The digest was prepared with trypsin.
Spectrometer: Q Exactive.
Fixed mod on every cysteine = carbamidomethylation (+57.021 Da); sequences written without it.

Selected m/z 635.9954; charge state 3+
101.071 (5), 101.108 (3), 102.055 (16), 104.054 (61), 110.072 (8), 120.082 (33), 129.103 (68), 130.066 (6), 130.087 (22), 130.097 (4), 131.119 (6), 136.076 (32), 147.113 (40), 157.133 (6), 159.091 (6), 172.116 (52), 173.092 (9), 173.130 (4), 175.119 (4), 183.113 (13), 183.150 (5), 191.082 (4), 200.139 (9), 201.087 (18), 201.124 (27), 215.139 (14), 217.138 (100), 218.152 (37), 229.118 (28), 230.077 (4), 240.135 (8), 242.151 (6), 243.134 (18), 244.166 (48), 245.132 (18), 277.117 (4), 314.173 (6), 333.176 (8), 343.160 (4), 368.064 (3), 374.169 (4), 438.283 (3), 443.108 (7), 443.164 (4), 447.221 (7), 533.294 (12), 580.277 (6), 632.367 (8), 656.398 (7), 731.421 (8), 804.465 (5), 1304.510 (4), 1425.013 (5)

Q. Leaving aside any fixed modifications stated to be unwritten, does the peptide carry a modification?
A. No modifications to list.

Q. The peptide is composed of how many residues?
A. Residues: 17.

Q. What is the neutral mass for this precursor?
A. 1904.964 Da, calculated as (m/z − 1.00728) × 3.

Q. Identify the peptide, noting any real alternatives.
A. MLEALNDMEKVVSLDAK [firm]

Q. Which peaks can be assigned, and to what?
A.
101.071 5 unknown
101.108 3 imm(K)
102.055 16 imm(E)
104.054 61 imm(M)
110.072 8 unknown
120.082 33 unknown
129.103 68 y1-H2O
130.066 6 unknown
130.087 22 y1-NH3
130.097 4 unknown
131.119 6 unknown
136.076 32 unknown
147.113 40 y1
157.133 6 unknown
159.091 6 unknown
172.116 52 unknown
173.092 9 internal EA-CO
173.130 4 unknown
175.119 4 unknown
183.113 13 unknown
183.150 5 unknown
191.082 4 unknown
200.139 9 y2-H2O
201.087 18 internal EA
201.124 27 y2-NH3
215.139 14 internal LE-CO
217.138 100 a2
218.152 37 y2
229.118 28 internal LD
230.077 4 internal ND
240.135 8 unknown
242.151 6 unknown
243.134 18 internal LE
244.166 48 unknown
245.132 18 b2
277.117 4 unknown
314.173 6 internal LEA
333.176 8 y3
343.160 4 internal LND
368.064 3 unknown
374.169 4 b3
438.283 3 unknown
443.108 7 unknown
443.164 4 unknown
447.221 7 unknown
533.294 12 y5
580.277 6 unknown
632.367 8 y6
656.398 7 unknown
731.421 8 y7
804.465 5 unknown
1304.510 4 unknown
1425.013 5 unknown

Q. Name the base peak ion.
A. You are looking at a2 at m/z 217.138, which corresponds to the first 2 residues (ML), charge 1+, minus CO.

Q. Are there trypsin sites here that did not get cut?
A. 1, C-terminal to K10.

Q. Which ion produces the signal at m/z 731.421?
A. The peak at m/z 731.421 belongs to y7, i.e. the last 7 residues (VVSLDAK), charge 1+.

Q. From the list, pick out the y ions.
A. y1, y2, y3, y5, y6 and y7.